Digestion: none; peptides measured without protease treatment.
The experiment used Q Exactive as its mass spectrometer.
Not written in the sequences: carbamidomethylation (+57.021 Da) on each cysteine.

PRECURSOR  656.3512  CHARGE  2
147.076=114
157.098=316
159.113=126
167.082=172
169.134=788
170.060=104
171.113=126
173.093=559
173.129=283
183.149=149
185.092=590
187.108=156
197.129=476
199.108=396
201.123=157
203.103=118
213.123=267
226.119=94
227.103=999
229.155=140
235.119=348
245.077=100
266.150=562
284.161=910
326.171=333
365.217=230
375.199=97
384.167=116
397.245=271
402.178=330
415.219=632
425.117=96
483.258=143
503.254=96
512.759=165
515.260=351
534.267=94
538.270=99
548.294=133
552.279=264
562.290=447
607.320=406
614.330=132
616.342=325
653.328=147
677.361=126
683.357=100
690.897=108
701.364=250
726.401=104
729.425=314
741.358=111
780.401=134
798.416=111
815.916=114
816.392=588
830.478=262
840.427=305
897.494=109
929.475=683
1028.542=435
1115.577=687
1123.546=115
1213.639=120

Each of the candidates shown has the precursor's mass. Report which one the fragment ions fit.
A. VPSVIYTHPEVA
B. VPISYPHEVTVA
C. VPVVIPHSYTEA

VPSVIYTHPEVA, choice A. The counts of b and y ions that match are 11 for A, 4 for B and 2 for C.

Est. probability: 99%
Matched peaks:
284.16 b3
169.13 a2
1115.58 y10
929.48 y8
415.22 y4
816.39 y7
266.15 b3-18
197.13 b2
562.29 b10^2+
1028.54 y9
515.26 int. IYTH
326.17 int. PEV
402.18 int. YTH
397.25 int. PSVI
552.28 y5
365.22 b4-18
653.33 y6
171.11 y2-18
384.17 int. YTH-18
897.49 b8
534.27 y5-18